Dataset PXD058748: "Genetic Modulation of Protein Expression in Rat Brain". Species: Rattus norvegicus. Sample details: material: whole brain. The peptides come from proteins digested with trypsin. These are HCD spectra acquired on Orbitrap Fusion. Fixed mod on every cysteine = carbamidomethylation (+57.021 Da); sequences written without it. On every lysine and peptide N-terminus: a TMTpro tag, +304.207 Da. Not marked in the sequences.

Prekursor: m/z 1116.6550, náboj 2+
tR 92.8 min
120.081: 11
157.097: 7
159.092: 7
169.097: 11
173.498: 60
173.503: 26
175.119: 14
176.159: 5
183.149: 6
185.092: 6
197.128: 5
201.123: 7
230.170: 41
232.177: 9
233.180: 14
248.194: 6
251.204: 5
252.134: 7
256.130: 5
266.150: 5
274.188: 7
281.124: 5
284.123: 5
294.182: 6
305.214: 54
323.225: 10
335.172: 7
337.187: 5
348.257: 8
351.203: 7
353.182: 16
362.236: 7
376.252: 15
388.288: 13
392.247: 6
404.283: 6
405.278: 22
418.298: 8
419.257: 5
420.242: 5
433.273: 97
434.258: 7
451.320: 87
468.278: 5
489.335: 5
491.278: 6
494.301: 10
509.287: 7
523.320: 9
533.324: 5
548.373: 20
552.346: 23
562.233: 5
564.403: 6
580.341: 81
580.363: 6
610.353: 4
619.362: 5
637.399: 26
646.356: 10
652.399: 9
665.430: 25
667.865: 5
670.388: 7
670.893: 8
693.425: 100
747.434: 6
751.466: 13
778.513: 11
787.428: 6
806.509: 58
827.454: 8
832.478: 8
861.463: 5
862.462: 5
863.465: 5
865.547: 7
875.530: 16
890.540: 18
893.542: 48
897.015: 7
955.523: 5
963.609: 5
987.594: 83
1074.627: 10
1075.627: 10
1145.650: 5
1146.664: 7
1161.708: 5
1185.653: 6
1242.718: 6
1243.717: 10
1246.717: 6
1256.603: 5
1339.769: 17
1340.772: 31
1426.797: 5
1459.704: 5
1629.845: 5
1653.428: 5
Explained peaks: F immonium (120.081), internal VG (157.097), W immonium (159.092), internal PA (169.097), internal SP (185.092), internal PV (197.128), internal IS (201.123), internal PAS (256.130), internal PPA (266.150), internal PPV (294.182), tag ion (305.214), internal PPVG (351.203), internal SPPA (353.182), a1 (405.278), b1 (433.273), y1 (451.320), a2 (552.346), b2 (580.341), y2 (637.399), a3 (665.430), y10^2+ (670.388), y10^2+ iso1 (670.893), b3 (693.425), a4 (778.513), b4 (806.509), a5 (865.547), b5-18 (875.530), y5 (890.540), b5 (893.542), y6 (987.594), y7 (1074.627), y7 iso1 (1075.627), y9 (1242.718), y10 (1339.769), y11 (1426.797)
Suggested sequence: QFLISPPASPPVGWK (0.99)
Calculated monoisotopic mass: 2231.2964 Da
Mass error: -0.4 ppm
Intensity explained: 61%
Cleavages seen: 11 of 14
Order taken from the database: P7-A8, P11-G13